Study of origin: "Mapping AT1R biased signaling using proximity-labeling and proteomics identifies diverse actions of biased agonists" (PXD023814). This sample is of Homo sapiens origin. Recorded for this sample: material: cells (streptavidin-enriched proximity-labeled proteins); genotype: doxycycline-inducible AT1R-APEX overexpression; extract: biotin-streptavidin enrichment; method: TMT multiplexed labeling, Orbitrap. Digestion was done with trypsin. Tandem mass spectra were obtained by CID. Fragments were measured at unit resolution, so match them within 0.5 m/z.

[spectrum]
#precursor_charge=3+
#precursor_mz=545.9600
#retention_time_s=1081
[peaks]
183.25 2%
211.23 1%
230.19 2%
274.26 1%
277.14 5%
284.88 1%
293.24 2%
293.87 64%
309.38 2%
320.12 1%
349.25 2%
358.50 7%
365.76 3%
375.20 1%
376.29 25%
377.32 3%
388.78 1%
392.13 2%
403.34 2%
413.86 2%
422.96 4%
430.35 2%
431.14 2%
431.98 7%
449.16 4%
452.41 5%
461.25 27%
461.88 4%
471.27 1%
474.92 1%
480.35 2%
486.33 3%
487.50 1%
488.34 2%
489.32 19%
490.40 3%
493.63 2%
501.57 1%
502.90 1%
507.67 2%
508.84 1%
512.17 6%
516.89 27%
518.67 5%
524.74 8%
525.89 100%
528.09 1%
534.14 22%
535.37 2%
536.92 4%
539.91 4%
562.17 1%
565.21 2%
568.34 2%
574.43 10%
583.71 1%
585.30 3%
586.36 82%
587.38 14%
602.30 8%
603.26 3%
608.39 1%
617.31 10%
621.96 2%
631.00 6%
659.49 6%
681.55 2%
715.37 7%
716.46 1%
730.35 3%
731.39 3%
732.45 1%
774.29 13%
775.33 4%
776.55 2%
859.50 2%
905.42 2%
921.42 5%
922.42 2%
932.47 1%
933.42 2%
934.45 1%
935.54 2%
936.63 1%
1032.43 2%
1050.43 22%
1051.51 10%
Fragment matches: 293.87 y3++ | 376.29 y1+ | 377.32 y1+ isotope | 461.25 a3+ or b7++ | 489.32 y2+ | 490.40 y2+ isotope | 516.89 b8-H2O++ | 525.89 b8++ | 574.43 y8++ or b9++ | 586.36 y3+ | 587.38 y3+ isotope | 602.30 b4+ | 603.26 b4+ isotope | 631.00 b10++ | 715.37 y4+ | 716.46 y4+ isotope | 774.29 b6+ | 775.33 b6+ isotope | 921.42 b7+ | 922.42 b7+ isotope | 1032.43 b8-H2O+ | 1050.43 b8+ | 1051.51 b8+ isotope
Candidate: [+229.1629]-SGDLGDM[+15.9949]EPLK[+229.1629] (firm)
PTMs: a TMT 6/10/11-plex tag on the N-terminus, oxidation on M7 and a TMT 6/10/11-plex tag on K11; Theoretical neutral mass: 1634.8591 Da; Precursor mass error: -0.6 ppm; Matched intensity: 71%; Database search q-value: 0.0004; Source protein: Catenin delta-1 (CTNND1, O60716); Residues: 920-930; Precursor neutral mass: 1634.858 Da; Stretches of unproven order: S1-L4, G5-D6